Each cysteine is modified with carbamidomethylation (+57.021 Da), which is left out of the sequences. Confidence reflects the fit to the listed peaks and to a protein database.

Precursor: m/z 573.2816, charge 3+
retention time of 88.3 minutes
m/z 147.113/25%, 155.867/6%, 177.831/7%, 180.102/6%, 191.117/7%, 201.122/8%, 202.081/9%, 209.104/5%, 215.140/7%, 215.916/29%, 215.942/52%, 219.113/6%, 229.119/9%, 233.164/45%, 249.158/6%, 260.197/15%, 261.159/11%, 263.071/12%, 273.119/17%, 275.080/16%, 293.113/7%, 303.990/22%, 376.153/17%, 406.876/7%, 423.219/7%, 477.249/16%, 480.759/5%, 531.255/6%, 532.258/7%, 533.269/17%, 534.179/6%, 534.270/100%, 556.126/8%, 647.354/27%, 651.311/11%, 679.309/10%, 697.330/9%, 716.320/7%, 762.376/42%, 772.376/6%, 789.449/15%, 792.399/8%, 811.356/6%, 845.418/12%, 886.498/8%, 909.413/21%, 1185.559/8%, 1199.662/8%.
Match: LFSNAYLM[Oxidation]DLGGCIK
Confidence: confident, 99%
Modifications: oxidation on M8 | Precursor mass error: +0.8 ppm | Explained intensity: 62% | Backbone bonds with an ion: 9 of 14 | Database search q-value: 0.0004 | Taxon: Bos taurus | Observed mass: 1716.823 Da | Residues the ladder does not order: L1-F2, S3-A5, Y6-L7, G12-C13
Interpreted peaks: 534.270 (y5) | 233.164 (a2) | 762.376 (y7) | 647.354 (y6) | 147.113 (y1) | 909.413 (y8) | 533.269 (b5) | 273.119 (internal-SNA) | 376.153 (internal-LM[Oxidation]D) | 477.249 (y4) | 275.080 (internal-GGC) | 260.197 (y2) | 263.071 (internal-M[Oxidation]D) | 845.418 (y8-CH4SO) | 261.159 (b2) | 679.309 (b6-NH3) | 202.081 (internal-SN) | 229.119 (internal-DL) | 201.122 (internal-DL-CO) | 1185.559 (y10) | 792.399 (b7-NH3)

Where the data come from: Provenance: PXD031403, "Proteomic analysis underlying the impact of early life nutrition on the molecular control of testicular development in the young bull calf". Derived from Bos taurus. The sample: material: testes parenchyma. Cleavage enzyme: trypsin. Recorded with HCD fragmentation (instrument: Q Exactive).